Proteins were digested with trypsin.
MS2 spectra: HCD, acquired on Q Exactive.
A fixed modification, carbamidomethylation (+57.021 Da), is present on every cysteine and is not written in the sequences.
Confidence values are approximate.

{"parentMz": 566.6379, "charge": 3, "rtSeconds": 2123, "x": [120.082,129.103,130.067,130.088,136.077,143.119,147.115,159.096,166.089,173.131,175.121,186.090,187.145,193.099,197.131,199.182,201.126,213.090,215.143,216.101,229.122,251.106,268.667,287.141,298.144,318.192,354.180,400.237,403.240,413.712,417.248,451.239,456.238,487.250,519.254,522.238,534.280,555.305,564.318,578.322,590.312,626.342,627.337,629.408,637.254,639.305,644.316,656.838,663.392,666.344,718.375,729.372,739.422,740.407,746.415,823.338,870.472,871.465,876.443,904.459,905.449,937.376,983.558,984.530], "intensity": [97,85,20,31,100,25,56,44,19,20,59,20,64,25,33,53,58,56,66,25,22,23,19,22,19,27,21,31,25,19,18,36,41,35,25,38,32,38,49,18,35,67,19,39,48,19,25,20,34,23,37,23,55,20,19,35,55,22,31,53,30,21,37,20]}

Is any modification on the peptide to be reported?
The answer is no.

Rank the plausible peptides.
- ASQAGQTALMLAVSHGR | 0.99

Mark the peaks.
y6 626.342, y1 175.121, y7 739.422, y8 870.472, y4 456.238, y5 555.305, y9 983.558, b7 644.316, b3 287.141, y11(2+) 578.322

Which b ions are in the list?
b3 and b7.

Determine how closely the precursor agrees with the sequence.
Calculation gives m/z 566.6299, hence an error of +14.1 ppm.

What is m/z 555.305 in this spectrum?
m/z 555.305 is labelled y5, which refers to the last 5 residues (VSHGR), charge 1+.

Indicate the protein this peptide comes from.
KN motif and ankyrin repeat domain-containing protein 1 (KANK1, Q14678), residues 1230 to 1246; the same sequence is also encoded elsewhere (other genes: 1).